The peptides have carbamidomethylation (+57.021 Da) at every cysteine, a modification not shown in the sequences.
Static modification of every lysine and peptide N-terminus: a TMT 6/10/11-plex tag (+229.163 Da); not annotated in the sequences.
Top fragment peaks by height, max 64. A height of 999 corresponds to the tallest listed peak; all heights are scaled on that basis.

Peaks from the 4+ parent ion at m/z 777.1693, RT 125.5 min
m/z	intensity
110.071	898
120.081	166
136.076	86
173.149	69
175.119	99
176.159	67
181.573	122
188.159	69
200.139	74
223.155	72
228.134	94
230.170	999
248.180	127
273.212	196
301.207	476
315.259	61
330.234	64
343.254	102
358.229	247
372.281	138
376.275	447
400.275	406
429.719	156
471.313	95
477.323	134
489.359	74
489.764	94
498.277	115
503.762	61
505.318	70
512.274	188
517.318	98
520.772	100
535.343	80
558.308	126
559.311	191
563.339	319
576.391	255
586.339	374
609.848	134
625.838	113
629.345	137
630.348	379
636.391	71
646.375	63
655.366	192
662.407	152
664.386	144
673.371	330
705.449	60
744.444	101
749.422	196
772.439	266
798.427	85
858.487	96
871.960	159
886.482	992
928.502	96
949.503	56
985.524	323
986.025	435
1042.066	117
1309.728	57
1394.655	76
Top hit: QIDSVNHINLFFTELREEDVTK (firm)
Mods: only the fixed ones; Chemical formula: C133[13C]8H223N33[15N]2O43; Monoisotopic mass: 3104.6548 Da; Mass error: -2.2 ppm; Bonds covered: 16 of 21; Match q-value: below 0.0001; Protein match: Elongator complex protein 1 (Elp1, Q7TT37); Position in protein: 774-795; Protein's organism: Mus musculus; Neutral mass: 3104.648 Da
Marked peaks:
mz,ion
376.275,y1
477.323,y2
576.391,y3
949.503,y6
609.848,y8++
798.427,y11++
871.960,y12++
928.502,y13++
985.524,y14++
1042.066,y15++
358.229,b1
471.313,b2
586.339,b3
673.371,b4
772.439,b5
886.482,b6
512.274,b7++
625.838,b9++
655.366,b4-H2O
503.762,b7-NH3++
330.234,a1
744.444,a5
858.487,a6
200.139,internal IN-CO
228.134,internal IN
110.071,immonium H
120.081,immonium F
230.170,intact tag
986.025,y14++ iso1

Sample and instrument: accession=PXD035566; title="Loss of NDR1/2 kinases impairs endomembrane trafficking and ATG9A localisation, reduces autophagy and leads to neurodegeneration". Species of origin: Mus musculus. Sample conditions: strain: C57BL/6J background; material: hippocampus; time: postnatal day 20; extract: total proteome (phospho-enrichment flow-through), high-pH reversed-phase fraction; tmt mix: 5 control and 5 Ndr1/2 double knockout hippocampi; fraction: high-pH fraction 4. Peptides were produced with trypsin as the protease. Fragmentation: HCD; instrument: Orbitrap Eclipse.